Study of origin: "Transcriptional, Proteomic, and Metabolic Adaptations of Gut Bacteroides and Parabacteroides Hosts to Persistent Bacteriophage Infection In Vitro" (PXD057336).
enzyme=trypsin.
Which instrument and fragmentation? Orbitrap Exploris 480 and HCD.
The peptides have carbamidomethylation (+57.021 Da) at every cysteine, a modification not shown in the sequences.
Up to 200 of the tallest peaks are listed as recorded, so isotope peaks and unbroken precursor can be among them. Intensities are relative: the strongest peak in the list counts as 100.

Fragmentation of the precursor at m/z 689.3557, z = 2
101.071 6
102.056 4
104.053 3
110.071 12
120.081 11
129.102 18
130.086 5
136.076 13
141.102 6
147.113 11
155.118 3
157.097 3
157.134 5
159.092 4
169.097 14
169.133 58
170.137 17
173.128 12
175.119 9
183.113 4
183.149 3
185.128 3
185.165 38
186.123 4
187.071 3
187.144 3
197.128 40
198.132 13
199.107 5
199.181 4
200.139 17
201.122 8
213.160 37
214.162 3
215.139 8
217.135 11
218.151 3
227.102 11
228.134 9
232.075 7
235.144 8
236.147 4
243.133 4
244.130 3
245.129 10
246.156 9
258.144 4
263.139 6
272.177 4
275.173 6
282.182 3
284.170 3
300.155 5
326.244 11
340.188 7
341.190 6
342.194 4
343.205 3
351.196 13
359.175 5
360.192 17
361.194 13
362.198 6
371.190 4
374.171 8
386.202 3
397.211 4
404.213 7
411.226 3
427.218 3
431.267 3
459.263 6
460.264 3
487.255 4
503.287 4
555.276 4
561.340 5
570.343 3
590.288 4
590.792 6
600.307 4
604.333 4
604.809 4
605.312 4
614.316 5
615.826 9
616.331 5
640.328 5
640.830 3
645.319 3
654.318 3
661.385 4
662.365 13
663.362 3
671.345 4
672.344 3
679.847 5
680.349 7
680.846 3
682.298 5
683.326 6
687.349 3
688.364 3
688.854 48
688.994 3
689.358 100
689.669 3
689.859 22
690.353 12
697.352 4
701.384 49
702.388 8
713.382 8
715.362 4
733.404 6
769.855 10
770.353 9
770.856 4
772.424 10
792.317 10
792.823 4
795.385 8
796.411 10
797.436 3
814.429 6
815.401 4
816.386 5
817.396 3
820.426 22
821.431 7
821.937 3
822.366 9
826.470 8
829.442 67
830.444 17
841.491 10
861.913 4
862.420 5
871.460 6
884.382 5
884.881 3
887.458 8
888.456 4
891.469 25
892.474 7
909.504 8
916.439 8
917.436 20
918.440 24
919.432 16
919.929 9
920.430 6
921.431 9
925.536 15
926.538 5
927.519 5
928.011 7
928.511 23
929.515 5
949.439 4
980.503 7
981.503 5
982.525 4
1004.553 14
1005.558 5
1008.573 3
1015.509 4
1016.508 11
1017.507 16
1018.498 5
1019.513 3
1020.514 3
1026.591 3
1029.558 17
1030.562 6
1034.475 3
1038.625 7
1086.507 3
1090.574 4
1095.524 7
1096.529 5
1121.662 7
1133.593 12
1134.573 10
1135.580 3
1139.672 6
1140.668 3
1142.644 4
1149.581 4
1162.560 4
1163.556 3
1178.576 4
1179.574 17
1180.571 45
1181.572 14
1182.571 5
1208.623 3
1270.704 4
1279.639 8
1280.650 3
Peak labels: 175.119 y1+; 662.365 y5+; 733.404 y6+; 820.426 y7+; 891.469 y8+; 1004.553 y9+; 1133.593 y10+; 615.826 y11++; 245.129 b2+; 374.171 b3+; 487.255 b4+; 645.319 b6+; 217.135 a2+; 459.263 a4+; 680.349 precursor-H2O++; 689.358 precursor++; 101.071 imm Q; 102.056 imm E; 120.081 imm F; 136.076 imm Y; 460.264 a4+ iso1; 616.331 y11++ iso1; 663.362 y5+ iso1; 680.846 precursor-H2O++ iso1; 689.859 precursor++ iso1; 821.431 y7+ iso1; 892.474 y8+ iso1; 1005.558 y9+ iso1
Ranked matches: {"FPELASAPQYVR": "90%"}
Mods: none; Formula: C64H96N16O18; Monoisotopic mass: 1376.7089 Da; Intensity explained: 19%; Cleavages seen: 8 of 11; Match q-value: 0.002
Probable second peptide in the scan: VLLVDKEGAITVGAPTVEGAK (3+), giving 147.113 y1+; 213.160 b2+; 218.151 y2+; 275.173 y3+; 326.244 b3+; 404.213 y4+; 503.287 y5+; 604.333 y6+; 701.384 y7+; 772.424 y8+; 829.442 y9+; 925.536 b9+; 928.511 y10+; 1029.558 y11+; 1038.625 b10+; 1139.672 b11+; 1142.644 y12+; 1270.704 y14+